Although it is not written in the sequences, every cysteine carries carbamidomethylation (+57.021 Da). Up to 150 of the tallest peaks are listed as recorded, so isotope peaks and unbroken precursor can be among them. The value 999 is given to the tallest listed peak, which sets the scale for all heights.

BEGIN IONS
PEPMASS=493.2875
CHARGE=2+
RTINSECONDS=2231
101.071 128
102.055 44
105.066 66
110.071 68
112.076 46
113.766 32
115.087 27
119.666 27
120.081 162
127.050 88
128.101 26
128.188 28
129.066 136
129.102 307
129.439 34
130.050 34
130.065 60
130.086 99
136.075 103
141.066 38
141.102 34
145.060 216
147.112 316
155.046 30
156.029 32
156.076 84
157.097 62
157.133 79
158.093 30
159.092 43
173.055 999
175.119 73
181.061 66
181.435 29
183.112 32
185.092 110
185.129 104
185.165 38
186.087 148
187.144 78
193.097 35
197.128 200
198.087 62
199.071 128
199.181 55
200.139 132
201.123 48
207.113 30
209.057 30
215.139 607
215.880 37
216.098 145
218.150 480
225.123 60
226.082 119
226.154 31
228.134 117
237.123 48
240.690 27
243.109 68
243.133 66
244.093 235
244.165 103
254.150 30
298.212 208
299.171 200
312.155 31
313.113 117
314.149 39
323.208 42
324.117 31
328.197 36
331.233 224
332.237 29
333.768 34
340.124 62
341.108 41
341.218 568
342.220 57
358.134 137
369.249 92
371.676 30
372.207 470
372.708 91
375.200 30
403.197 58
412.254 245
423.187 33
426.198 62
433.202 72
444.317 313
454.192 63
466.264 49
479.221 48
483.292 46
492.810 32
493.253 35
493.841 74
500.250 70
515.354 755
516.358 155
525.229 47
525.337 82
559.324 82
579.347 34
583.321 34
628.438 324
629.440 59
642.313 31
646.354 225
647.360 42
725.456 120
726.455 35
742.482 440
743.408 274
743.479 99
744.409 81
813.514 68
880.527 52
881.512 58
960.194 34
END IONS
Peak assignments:
| m/z | ion |
|---|---|
| 173.055 | b2+ |
| 515.354 | y5+ |
| 218.150 | y2+ |
| 742.482 | y7+ |
| 628.438 | y6+ |
| 147.112 | y1+ |
| 444.317 | y4+ |
| 129.102 | y1-H2O+ |
| 244.093 | b3+ |
| 331.233 | y3+ |
| 145.060 | a2+ |
| 298.212 | int(IAL) |
| 299.171 | int(ANI) |
| 516.358 | y5+ isotope |
| 186.087 | int(AN) |
| 216.098 | a3+ |
| 358.134 | b4+ |
| 129.066 | int(GA) |
| 200.139 | y2-H2O+ |
| 101.071 | int(GA-CO) |
| 725.456 | y7-NH3+ |
| 226.082 | b3-H2O+ |
| 228.134 | int(NI) |
| 185.129 | int(IA) |
| 743.479 | y7+ isotope |
| 130.086 | y1-NH3+ |
| 369.249 | int(ALIA) |
| 157.133 | int(IA-CO) |
| 243.109 | int(GAN) |
| 813.514 | y8+ |
| 454.192 | b5-NH3+ |
| 340.124 | b4-H2O+ |
| 629.440 | y6+ isotope |
| 201.123 | y2-NH3+ |
| 525.229 | b6-NH3+ |
| 341.108 | b4-NH3+ |
| 726.455 | y7-NH3+ isotope |
| 155.046 | b2-H2O+ |
| 158.093 | int(AN-CO) |
| 332.237 | y3+ isotope |
Best match: DGANIALIAK - 99%
Modifications: none
Precursor error: +0.1 ppm
Intensity explained: 53%
Precursor neutral mass: 984.560 Da
Stretches of unproven order: D1-G2
Apparently also in the isolation window: EIPSFAPPK, 2+, precursor 493.27. Ions: b2+ 243.133, y2+ 244.165, y3+ 341.218, y4+ 412.254, y5+ 559.324, y6+ 646.354, y7+ 743.408

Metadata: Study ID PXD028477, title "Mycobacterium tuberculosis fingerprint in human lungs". Organisms in this study: Homo sapiens and Mycobacterium tuberculosis H37Rv. Experimental condition: material: exhaled breath condensate; extract: total protein, trypsin digest. Proteolytic enzyme: trypsin. Mass spectrometer used: Q Exactive HF-X.